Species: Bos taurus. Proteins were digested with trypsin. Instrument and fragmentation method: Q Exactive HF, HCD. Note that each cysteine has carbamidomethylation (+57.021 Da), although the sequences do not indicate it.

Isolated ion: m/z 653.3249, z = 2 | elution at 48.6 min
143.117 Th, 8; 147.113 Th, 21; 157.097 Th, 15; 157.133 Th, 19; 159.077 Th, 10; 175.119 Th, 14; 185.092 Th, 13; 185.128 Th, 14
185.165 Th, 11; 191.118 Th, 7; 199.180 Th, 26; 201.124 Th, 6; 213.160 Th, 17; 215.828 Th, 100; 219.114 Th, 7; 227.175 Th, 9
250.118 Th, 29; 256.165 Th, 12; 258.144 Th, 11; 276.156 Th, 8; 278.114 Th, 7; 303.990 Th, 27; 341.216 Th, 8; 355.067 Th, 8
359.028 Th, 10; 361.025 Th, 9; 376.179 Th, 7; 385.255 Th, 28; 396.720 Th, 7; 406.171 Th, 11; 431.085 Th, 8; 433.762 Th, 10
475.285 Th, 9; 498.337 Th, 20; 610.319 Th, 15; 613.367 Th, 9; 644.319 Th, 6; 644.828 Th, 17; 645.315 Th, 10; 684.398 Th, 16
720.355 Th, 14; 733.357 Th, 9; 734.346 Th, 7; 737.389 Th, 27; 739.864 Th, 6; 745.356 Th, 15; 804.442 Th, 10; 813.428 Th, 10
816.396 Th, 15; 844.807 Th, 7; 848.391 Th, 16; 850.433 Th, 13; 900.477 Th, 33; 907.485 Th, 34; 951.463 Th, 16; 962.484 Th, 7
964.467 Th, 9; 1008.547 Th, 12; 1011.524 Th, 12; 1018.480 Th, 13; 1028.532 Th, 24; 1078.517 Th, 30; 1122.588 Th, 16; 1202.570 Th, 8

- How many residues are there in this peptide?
  Residues: 11.

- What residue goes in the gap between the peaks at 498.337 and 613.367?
  The gap equals 115.030 and corresponds to aspartate (D), which has a residue mass of 115.027.

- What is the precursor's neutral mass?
  1304.635 Da, obtained as 2 × (m/z − 1.00728).

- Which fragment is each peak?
  175.119 (y_1 +R); 385.255 (y_3 +PI); 498.337 (y_4 +I); 613.367 (y_5 +D); 684.398 (y_6 +A); 900.477 (y_8 +SE); 1028.532 (y_9 +Q); 278.114 (b_2 +NY); 406.171 (b_3 +Q); 250.118 (a_2); 644.319 (p-18(2+))

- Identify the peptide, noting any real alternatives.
  NYQSEADIPIR
Estimated probability: 99%
Apparently also in the isolation window: ILNCDTITQVK (2+, m/z 652.85): 147.113 (y_1); 227.175 (b_2); 341.216 (b_3); 475.285 (y_4); 804.442 (y_7); 1078.517 (y_9)